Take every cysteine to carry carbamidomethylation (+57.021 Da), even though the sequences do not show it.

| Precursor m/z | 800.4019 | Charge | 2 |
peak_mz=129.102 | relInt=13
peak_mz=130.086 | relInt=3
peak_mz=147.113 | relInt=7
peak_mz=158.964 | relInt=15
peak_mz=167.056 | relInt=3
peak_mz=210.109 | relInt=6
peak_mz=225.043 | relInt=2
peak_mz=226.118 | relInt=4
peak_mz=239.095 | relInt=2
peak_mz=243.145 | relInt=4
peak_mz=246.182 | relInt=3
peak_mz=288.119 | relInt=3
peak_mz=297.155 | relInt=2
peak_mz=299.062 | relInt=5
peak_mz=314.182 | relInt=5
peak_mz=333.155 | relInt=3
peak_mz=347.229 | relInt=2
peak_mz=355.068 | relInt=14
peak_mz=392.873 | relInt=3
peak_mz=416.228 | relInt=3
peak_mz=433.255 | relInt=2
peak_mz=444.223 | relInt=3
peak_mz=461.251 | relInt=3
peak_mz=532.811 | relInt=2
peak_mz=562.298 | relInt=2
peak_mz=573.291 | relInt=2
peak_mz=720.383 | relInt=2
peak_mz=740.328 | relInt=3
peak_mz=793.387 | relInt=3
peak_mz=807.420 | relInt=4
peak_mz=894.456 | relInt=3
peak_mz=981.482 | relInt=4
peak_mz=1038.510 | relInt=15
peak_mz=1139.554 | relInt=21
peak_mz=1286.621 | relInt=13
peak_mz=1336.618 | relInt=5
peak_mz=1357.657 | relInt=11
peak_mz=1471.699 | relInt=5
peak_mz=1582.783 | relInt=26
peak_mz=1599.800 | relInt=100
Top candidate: KNAFTGSSSSGTQTVK, confident
Molecular formula: C66H110N20O26
Backbone bonds with an ion: 12 of 15
Species: Nitrososphaera viennensis
Precursor neutral mass: 1598.789 Da
Order not fixed by the main ion series: S10-Q13
Fragment ions:
mz,ion
147.113,y1
246.182,y2
347.229,y3
720.383,y7
807.420,y8
894.456,y9
981.482,y10
1038.510,y11
1139.554,y12
1286.621,y13
1357.657,y14
1471.699,y15
243.145,b2
314.182,b3
461.251,b4
562.298,b5
793.387,b8
129.102,y1-H2O
130.086,y1-NH3
226.118,b2-NH3
297.155,b3-NH3
444.223,b4-NH3
1336.618,b14-H2O
433.255,a4
1599.800,precursor
333.155,internal NAF

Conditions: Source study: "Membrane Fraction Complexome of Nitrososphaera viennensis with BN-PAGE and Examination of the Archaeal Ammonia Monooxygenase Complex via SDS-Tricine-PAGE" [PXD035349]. Derived from Nitrososphaera viennensis EN76. Protease: trypsin. The experiment used Q Exactive HF as its mass spectrometer. Fragments with a clear isotope pattern were recalculated as singly charged ions.